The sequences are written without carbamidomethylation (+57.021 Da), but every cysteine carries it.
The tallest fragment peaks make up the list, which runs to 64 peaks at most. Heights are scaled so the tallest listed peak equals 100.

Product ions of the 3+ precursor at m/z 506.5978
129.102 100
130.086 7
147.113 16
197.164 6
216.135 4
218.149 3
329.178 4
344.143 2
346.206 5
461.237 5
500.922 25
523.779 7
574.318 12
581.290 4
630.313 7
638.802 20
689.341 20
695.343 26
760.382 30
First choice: KLDDASKADLDQAK
Assignment confidence: fairly high, 95%
Other possibilities: none close
PTMs: none | Precursor error: -1.1 ppm | Matched intensity: 98% | Bond coverage: 12 of 13 | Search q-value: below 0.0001 | Protein: Glutathione-dependent thiol reductase (yffB, Q88MP0) | Position in protein: 65-78 | Organism: Pseudomonas putida | Measured neutral mass: 1516.772 Da
Identified fragments:
129.102 100 y1-H2O
130.086 7 y1-NH3
147.113 16 y1
197.164 6 ?
216.135 4 SK internal
218.149 3 y2
329.178 4 y3-NH3
344.143 2 LDD internal
346.206 5 y3
461.237 5 y4
500.922 25 p-NH3+++
523.779 7 y10++
574.318 12 y5
581.290 4 y11++
630.313 7 b6
638.802 20 y12++
689.341 20 y6
695.343 26 y13++
760.382 30 y7

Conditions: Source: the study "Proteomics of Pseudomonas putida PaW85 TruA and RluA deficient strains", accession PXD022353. The sample originates from Pseudomonas putida KT2440. The sample was digested using trypsin. The peptides were measured on LTQ Orbitrap XL.